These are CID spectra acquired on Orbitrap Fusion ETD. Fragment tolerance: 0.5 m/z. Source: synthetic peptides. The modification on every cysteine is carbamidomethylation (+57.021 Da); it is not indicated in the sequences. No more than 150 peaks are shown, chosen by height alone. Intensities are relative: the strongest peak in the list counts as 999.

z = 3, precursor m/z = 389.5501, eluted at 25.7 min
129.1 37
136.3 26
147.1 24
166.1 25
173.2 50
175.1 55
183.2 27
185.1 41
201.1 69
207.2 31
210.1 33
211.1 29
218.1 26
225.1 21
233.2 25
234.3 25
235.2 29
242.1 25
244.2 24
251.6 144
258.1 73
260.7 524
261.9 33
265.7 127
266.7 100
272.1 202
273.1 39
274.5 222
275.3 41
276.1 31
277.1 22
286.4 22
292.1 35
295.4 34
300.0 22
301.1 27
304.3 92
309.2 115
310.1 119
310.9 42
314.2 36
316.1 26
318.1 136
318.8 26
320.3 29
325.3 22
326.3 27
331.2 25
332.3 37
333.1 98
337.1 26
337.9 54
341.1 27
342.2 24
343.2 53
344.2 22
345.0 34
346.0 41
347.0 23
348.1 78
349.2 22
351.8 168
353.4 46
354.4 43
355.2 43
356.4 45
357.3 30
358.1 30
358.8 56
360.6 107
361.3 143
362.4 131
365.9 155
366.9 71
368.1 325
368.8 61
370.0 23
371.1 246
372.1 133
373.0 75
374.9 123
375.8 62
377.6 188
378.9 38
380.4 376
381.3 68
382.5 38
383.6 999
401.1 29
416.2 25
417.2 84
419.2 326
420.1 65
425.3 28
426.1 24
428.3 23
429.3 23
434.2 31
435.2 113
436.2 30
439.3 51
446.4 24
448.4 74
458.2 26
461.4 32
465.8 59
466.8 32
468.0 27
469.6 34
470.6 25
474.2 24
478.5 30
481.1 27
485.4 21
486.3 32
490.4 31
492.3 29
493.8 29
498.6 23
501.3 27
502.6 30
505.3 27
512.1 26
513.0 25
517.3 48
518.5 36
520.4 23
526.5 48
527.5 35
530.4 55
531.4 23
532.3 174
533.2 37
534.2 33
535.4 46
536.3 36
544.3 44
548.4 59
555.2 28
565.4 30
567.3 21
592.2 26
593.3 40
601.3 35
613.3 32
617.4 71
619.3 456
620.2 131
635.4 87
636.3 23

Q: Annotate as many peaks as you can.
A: b5-H2O++ (265.7); y2 (272.1); b6-H2O++ (309.2); y5++ (310.1); b6++ (318.1); b3 (348.1); b7++ (374.9); precursor-H2O+++ (383.6); b4-H2O (417.2); y3 (419.2); y3 iso1 (420.1); b4 (435.2); b4 iso1 (436.2); y4 (532.3); y4 iso1 (533.2); b5 (548.4); y5 (619.3); y5 iso1 (620.2); b6 (635.4); b6 iso1 (636.3)

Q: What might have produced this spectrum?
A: {"PLHSLSIM[Oxidation]PR": "confident, 99%"}

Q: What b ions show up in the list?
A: b3, b4, b5, b6 and b7.

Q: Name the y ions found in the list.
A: y2, y3, y4 and y5.

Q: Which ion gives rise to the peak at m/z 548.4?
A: The signal at m/z 548.4 corresponds to b5, namely the first 5 residues (PLHSL), charge 1+.

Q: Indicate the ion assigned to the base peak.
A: The peak at m/z 383.6 belongs to precursor-H2O+++, i.e. the whole peptide after loss of water.